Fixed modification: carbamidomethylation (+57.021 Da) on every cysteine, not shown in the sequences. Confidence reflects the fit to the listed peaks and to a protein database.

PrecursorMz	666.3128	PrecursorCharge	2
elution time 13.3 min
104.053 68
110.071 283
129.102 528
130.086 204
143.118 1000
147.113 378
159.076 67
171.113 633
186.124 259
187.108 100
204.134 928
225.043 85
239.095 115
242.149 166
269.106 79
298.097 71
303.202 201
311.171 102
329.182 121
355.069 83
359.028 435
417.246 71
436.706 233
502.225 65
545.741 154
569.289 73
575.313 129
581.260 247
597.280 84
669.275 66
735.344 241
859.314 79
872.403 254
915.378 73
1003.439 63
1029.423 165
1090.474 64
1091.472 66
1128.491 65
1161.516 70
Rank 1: GIASMHCSANVGK
How sure: 99%
Precursor mass error: -0.9 ppm
Backbone bonds with an ion: 10 of 12
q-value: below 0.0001
Taxon: Aliivibrio salmonicida
Measured neutral mass: 1330.611 Da
Order taken from the database: G1-I2, S8-A9
Fragment ions: 147.11 [y(1)] | 204.13 [y(2)] | 303.20 [y(3)] | 417.25 [y(4)] | 575.31 [y(6)] | 735.34 [y(7)] | 872.40 [y(8)] | 436.71 [y(8)++] | 1003.44 [y(9)] | 502.23 [y(9)++] | 1090.47 [y(10)] | 545.74 [y(10)++] | 1161.52 [y(11)] | 581.26 [y(11)++] | 171.11 [b(2)] | 242.15 [b(3)] | 329.18 [b(4)] | 597.28 [b(6)] | 915.38 [b(9)] | 1029.42 [b(10)] | 1128.49 [b(11)] | 129.10 [y(1)-H2O] | 130.09 [y(1)-NH3] | 186.12 [y(2)-H2O] | 187.11 [y(2)-NH3] | 311.17 [b(4)-H2O] | 143.12 [a(2)] | 569.29 [a(6)] | 159.08 [int AS] | 269.11 [int MH] | 298.10 [int HC] | 104.05 [imm M] | 110.07 [imm H] | 1091.47 [y(10) isotope]

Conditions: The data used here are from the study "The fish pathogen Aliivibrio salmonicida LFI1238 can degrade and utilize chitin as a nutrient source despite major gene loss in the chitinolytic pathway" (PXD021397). Sample origin: Aliivibrio salmonicida LFI1238. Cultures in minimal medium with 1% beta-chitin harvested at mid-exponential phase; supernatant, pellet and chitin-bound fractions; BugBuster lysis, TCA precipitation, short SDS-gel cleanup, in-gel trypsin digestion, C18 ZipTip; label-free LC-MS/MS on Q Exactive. Sample details: strain: LFI1238; medium: minimal medium with 1% beta-chitin as sole carbon source; time: mid-exponential phase. The sample was digested using trypsin. Instrument: Q Exactive (fragmentation by HCD).